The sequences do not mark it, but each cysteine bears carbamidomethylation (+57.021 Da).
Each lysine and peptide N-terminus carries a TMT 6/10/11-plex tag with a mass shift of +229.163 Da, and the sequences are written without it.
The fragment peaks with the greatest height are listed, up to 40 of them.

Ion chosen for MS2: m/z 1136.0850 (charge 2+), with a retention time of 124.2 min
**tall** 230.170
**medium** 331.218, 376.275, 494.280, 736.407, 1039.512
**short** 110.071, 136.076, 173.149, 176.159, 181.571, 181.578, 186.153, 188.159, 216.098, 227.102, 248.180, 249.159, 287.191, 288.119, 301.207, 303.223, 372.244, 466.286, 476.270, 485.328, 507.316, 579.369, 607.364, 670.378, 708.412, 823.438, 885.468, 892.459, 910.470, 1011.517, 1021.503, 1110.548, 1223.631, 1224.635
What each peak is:
- 376.275: y1
- 507.316: y2
- 670.378: y3
- 885.468: y5
- 331.218: b1
- 494.280: b2
- 607.364: b3
- 736.407: b4
- 823.438: b5
- 910.470: b6
- 1039.512: b7
- 1110.548: b8
- 1223.631: b9
- 476.270: b2-H2O
- 892.459: b6-H2O
- 1021.503: b7-H2O
- 303.223: a1
- 466.286: a2
- 579.369: a3
- 708.412: a4
- 1011.517: a7
- 216.098: internal-SQ
- 288.119: internal-SEA
- 136.076: immonium Y
- 230.170: tag ion
- 1224.635: b9 isotope
Likeliest peptide: TYLESSEALYSQYMK
Estimated probability: 99%
Could also be: n/a
Modifications: only the fixed ones | Molecular formula: C97[13C]8H161N19[15N]2O32S | Error: +0.4 ppm | Backbone bonds with an ion: 13 of 14 | Protein: KIF-binding protein (Kifbp, Q6ZPU9) | Position in protein: 156-170 | Precursor neutral mass: 2270.155 Da | Order taken from the database: S11-Q12

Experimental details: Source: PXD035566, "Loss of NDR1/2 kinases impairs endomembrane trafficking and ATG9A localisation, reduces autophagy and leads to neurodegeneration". Derived from Mus musculus. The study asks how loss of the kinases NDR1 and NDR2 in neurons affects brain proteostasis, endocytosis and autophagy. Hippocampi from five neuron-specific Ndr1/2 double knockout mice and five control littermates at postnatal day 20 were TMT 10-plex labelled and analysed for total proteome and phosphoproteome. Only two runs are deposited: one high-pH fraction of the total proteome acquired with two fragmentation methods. Sample details: strain: C57BL/6J background; material: hippocampus; time: postnatal day 20; extract: total proteome (phospho-enrichment flow-through), high-pH reversed-phase fraction; tmt mix: 5 control and 5 Ndr1/2 double knockout hippocampi; fraction: high-pH fraction 4. Peptides were generated by digestion with trypsin. MS2 spectra: HCD, acquired on Orbitrap Eclipse.